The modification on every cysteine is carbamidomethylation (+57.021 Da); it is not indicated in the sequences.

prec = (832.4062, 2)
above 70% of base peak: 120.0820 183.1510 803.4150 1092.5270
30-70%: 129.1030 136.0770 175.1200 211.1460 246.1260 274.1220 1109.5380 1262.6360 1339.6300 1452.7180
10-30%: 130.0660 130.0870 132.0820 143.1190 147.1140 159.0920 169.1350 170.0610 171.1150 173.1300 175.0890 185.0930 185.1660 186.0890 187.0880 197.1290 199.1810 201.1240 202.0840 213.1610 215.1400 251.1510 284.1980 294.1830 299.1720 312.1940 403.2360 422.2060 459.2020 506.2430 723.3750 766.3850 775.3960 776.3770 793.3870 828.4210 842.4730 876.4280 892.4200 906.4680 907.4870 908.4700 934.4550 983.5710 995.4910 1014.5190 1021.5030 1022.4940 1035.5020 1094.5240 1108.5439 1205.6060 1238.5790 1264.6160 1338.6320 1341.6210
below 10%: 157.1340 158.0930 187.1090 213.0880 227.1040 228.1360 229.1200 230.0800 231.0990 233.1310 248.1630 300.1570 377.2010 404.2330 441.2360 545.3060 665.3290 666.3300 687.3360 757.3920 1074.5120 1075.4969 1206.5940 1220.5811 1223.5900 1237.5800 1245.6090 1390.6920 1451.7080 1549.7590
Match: SWQGLGTMPSIEAMR
Assignment confidence: confident
Modified residues: none
Elemental formula: C71H114N20O22S2
Mass error: +7.2 ppm
Explained intensity: 30%
Cleavages seen: 10 of 14
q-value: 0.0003
Residues the ladder does not order: S1-W2, P9-I11, A13-M14
Fragment annotation: 803.4150 -> y(7), 1092.5270 -> y(10), 175.1200 -> y(1), 1262.6360 -> y(12), 274.1220 -> b(2), 246.1260 -> a(2), 1035.5020 -> y(9), 159.0920 -> imm(W), 934.4550 -> y(8), 459.2020 -> b(4), 1205.6060 -> y(11), 1341.6210 -> b(13)-17, 299.1720 -> int. QGL, 506.2430 -> y(4), 1074.5120 -> y(10)-18, 158.0930 -> y(1)-17, 377.2010 -> y(3), 1075.4969 -> y(10)-17, 228.1360 -> int. GLG, 687.3360 -> y(13)-17^2+, 1245.6090 -> y(12)-17, 1390.6920 -> y(13)

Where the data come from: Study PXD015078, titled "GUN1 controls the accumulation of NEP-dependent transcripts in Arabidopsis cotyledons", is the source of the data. Species of origin: Arabidopsis thaliana. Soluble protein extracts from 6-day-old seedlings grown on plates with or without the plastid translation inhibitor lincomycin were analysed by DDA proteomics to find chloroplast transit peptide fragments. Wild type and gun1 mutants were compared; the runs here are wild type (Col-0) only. Sample conditions: strain: Col-0; genotype: wild type; material: seedlings (cotyledons); treatment: lincomycin; time: 6 days after sowing; extract: soluble protein fraction. For digestion, trypsin was used. Run on Q Exactive.